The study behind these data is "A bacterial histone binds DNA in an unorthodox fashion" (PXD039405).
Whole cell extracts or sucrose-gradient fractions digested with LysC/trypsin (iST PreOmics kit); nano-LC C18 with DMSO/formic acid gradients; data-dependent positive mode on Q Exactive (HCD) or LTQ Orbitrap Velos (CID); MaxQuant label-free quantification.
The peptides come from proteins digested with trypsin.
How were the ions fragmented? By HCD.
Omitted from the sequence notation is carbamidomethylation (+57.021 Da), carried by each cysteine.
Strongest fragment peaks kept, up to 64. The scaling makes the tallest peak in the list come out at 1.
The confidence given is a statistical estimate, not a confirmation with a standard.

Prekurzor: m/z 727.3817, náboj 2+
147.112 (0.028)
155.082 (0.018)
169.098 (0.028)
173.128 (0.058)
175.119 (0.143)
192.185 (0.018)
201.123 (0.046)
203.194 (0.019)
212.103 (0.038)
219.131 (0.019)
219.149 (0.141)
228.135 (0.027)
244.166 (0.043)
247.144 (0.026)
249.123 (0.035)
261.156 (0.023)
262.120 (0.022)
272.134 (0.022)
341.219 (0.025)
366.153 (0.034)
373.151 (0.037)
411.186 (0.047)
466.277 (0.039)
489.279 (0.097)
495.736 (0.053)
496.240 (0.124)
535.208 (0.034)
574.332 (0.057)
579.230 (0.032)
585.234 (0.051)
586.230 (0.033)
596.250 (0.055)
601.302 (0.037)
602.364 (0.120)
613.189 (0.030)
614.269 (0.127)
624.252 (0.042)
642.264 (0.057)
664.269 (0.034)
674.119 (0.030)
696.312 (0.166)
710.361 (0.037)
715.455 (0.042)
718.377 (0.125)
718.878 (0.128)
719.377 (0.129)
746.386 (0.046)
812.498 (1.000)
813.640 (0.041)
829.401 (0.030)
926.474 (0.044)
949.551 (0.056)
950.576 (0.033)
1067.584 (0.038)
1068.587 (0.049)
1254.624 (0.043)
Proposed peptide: EFNNHPILSLNR
Certainty: 99%
PTMs: none
Elemental formula: C64H100N20O19
Theoretical neutral mass: 1452.7474 Da
Precursor mass error: +1.0 ppm
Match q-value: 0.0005
Protein: HD-GYP domain-containing protein (Bd1762, Q6MM79)
Precursor neutral mass: 1452.749 Da
Order not fixed by the main ion series: E1-N4, S9-N11
Ions assigned:
175.119,y1+
489.279,y4+
602.364,y5+
715.455,y6+
812.498,y7+
949.551,y8+
642.264,b5+
272.134,y2-NH3+
466.277,y8-H2O++
373.151,b3-H2O+
624.252,b5-H2O+
249.123,a2+
614.269,a5+
718.377,precursor-H2O++
718.878,precursor-NH3++
173.128,int LS-CO
201.123,int LS
228.135,int LN
262.120,int FN
366.153,int NNH
719.377,precursor-NH3++ iso1